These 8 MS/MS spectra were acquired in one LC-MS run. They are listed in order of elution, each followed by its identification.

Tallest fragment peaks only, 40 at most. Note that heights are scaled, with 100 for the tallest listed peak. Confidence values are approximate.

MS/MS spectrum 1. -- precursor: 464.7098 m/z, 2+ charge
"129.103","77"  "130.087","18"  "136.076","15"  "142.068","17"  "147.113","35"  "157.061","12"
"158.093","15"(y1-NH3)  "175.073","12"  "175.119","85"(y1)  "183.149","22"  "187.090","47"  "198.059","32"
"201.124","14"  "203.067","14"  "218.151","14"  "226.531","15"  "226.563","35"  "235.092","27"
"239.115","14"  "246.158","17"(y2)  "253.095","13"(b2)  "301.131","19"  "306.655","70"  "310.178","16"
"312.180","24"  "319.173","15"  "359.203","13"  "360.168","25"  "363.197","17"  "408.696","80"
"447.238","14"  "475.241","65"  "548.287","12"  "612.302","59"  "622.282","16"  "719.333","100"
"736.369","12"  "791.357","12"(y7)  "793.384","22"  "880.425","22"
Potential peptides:
1. HDISDDAR: good
Formula: C36H57N13O16 | Calculated mass: 927.4046 Da | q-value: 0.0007 | Protein: non-chaperonin molecular chaperone ATPase (FOMPIDRAFT_1021055, S8ENZ4) | Protein positions: 255-262 | Stretches of unproven order: I3-D6

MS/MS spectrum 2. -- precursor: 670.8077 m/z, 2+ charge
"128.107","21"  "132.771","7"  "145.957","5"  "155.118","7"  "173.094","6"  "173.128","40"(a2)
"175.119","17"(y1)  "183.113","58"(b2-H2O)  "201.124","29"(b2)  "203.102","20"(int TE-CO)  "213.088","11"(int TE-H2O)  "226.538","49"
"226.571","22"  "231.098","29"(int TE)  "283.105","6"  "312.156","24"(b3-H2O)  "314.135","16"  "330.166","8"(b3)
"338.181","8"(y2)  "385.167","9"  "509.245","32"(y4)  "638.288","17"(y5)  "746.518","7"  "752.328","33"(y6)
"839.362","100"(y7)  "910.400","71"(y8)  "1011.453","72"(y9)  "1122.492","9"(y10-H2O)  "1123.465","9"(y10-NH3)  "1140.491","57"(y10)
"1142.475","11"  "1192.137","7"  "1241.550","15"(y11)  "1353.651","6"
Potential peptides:
1. VTETASNEGNYR: firm
Formula: C54H85N17O23 | Calculated mass: 1339.6004 Da | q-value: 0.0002 | Stretches of unproven order: G9-N10

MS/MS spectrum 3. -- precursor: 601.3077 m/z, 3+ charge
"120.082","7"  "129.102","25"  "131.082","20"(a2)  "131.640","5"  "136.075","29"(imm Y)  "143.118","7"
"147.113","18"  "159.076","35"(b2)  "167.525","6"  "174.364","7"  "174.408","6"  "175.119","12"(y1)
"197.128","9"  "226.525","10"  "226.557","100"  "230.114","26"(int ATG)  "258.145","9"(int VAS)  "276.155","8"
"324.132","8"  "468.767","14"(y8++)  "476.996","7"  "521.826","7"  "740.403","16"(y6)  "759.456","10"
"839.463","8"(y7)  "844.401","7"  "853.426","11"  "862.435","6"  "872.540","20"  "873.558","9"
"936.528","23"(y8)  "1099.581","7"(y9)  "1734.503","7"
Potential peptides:
1. SATGEVASYPVVETVHR: good
Formula: C78H124N22O27 | Calculated mass: 1800.9006 Da | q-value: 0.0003 | Protein: Phosphoribosylaminoimidazole carboxylase (FOMPIDRAFT_150158, S8F0B1) | Protein positions: 201-217 | Stretches of unproven order: S1-A2, T3-S8, V12-H16

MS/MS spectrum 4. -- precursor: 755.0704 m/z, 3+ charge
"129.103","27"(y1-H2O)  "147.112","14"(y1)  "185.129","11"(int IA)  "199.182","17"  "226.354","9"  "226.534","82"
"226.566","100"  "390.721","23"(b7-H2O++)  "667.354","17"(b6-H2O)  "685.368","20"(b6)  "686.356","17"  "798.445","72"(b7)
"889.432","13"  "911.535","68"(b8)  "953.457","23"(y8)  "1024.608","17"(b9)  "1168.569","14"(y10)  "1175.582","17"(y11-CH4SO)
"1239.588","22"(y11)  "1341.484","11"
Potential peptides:
1. RLENATILIANTSM(ox)DTDKIK: good
Formula: C95H167N27O34S | Calculated mass: 2262.1889 Da | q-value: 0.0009 | Protein: CCT-beta (FOMPIDRAFT_1169112, S8EZH2) | Protein positions: 224-243 | Stretches of unproven order: R1-T6, N11-T12, S13-I19

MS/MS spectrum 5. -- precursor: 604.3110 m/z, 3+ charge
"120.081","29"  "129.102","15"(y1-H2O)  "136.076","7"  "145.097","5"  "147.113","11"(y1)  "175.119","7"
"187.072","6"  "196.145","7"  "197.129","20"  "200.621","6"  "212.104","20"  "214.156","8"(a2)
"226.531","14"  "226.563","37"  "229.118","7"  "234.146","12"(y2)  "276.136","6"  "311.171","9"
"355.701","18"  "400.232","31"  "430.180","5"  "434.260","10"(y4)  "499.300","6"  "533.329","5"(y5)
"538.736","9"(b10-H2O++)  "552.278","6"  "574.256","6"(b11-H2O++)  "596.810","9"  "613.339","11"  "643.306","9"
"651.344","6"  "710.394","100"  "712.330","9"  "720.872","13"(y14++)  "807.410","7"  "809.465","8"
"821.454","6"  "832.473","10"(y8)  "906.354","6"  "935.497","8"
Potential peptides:
1. QLEGGEDHLDAIVSLSK: good
Formula: C77H127N21O29 | Calculated mass: 1809.9109 Da | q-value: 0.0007 | Protein: ARM repeat-containing protein (FOMPIDRAFT_148769, S8FBW6) | Protein positions: 976-992 | Stretches of unproven order: Q1-E3, G4-L9, D10-I12, S14-L15

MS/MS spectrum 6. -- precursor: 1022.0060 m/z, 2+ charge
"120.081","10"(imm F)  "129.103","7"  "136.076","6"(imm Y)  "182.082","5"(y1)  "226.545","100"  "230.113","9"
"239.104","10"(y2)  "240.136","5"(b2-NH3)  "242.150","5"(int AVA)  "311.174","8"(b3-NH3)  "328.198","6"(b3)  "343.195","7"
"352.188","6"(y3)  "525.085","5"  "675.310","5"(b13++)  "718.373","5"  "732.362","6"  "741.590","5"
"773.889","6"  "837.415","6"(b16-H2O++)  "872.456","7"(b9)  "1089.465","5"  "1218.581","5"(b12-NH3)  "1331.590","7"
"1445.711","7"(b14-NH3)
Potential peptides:
1. QKAVADTASSFENLTQLGY: good
Formula: C89H139N23O32 | Calculated mass: 2041.9956 Da | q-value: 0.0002 | Protein: 60S ribosomal protein L13a (FOMPIDRAFT_1022092, S8G0M7) | Protein positions: 182-200 | Stretches of unproven order: Q1-A3, V4-S9, S10-N13, L14-Q16

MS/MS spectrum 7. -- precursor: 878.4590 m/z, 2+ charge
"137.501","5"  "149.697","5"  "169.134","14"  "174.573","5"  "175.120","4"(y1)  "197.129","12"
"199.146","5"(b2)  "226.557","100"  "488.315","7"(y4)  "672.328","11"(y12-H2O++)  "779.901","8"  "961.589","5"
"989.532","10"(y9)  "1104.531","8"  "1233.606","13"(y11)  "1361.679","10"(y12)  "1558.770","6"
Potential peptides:
1. VVPVQEDGDTLDSLLR: good
Formula: C75H126N20O28 | Calculated mass: 1754.9050 Da | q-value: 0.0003 | Protein: BTB domain-containing protein (FOMPIDRAFT_1047392, S8FXR5) | Protein positions: 77-92 | Stretches of unproven order: P3-V4, E6-D7, G8-D12, S13-L15

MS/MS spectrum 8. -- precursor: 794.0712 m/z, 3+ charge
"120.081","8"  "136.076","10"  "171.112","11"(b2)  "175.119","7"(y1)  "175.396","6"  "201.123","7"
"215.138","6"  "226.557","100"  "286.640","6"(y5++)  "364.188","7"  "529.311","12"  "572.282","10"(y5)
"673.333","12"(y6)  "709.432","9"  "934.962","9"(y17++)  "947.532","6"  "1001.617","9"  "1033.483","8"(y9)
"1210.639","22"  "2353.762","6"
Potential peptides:
1. AVPMLPPALSEQLC(cam)SLTPGQDR: good
Formula: C102H170N28O33S2 | Calculated mass: 2379.1927 Da | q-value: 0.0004 | Protein: DIS3-like exonuclease 2 (FOMPIDRAFT_49092, S8G070) | Protein positions: 632-653 | Stretches of unproven order: A1-V2, P3-L5, P6-L13, C14-L16, P18-D21

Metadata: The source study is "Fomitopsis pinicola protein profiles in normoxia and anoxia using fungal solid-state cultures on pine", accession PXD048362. Source species: Fomitopsis pinicola. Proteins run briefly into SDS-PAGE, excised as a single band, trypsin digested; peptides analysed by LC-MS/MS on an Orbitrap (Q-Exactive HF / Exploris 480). Digested with trypsin. Source instrument: Orbitrap Exploris 480.